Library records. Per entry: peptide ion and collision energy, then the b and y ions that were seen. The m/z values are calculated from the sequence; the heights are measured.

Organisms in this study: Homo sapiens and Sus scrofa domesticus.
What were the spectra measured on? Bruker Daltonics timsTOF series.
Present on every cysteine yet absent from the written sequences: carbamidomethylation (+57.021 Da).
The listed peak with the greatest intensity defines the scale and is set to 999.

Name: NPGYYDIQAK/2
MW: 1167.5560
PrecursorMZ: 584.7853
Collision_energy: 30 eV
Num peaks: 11
218.150 881 y2
346.208 617 y3
432.188 88 b4
459.293 754 y4
574.320 646 y5
595.251 490 b5
710.278 411 b6
737.383 999 y6
823.362 225 b7
957.468 255 y8
1054.520 480 y9

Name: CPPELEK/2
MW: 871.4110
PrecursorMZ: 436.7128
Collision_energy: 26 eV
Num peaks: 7
389.239 271 y3
484.186 253 b4
518.282 487 y4
597.270 314 b5
615.335 999 y5
712.388 222 y6
726.313 210 b6

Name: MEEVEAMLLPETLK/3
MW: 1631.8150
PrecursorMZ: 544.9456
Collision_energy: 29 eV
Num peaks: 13
260.197 107 y2
361.245 116 y3
390.133 122 b3
489.201 131 b4
490.287 104 y4
587.340 999 y5
618.244 125 b5
689.281 111 b6
700.424 372 y6
813.508 114 y7
820.322 93 b7
933.406 16 b8
944.549 16 y8

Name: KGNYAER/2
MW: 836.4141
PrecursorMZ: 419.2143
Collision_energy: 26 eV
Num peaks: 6
300.167 285 b3
304.162 565 y2
375.199 455 y3
538.262 719 y4
652.305 756 y5
709.326 999 y6

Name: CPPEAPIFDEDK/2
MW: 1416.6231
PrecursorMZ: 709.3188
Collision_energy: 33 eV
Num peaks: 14
258.091 653 b2
355.143 547 b3
391.182 396 y3
484.186 452 b4
506.209 240 y4
555.223 218 b5
653.278 999 y5
765.360 285 b7
766.362 301 y6
863.415 915 y7
934.452 463 y8
1027.455 179 b9
1063.494 430 y9
1160.547 597 y10

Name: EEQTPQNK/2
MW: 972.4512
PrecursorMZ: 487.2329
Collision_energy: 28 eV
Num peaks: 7
261.156 218 y2
387.151 238 b3
389.214 230 y3
486.267 999 y4
488.199 181 b4
587.315 290 y5
715.373 334 y6

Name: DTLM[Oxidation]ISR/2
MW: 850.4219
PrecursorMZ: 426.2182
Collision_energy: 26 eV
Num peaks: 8
262.151 286 y2
330.166 239 b3
375.235 452 y3
477.201 273 b4
522.270 999 y4
590.285 171 b5
635.354 508 y5
736.402 196 y6

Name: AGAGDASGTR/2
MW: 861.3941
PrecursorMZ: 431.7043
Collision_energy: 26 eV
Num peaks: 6
420.220 999 y4
491.257 435 y5
606.284 999 y6
663.306 341 y7
734.343 640 y8
791.364 598 y9

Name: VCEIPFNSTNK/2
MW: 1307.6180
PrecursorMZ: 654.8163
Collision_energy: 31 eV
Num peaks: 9
260.106 999 b2
389.149 490 b3
449.235 67 y4
502.233 351 b4
599.286 182 b5
710.347 478 y6
807.400 303 y7
920.484 333 y8
1049.526 400 y9

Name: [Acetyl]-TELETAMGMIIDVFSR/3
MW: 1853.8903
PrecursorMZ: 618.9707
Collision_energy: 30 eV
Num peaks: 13
409.219 180 y3
508.288 451 y4
515.235 402 b4
616.282 395 b5
623.315 999 y5
687.320 409 b6
736.399 742 y6
849.483 250 y7
875.382 305 b8
980.523 69 y8
1006.422 375 b9
1037.545 409 y9
1168.585 146 y10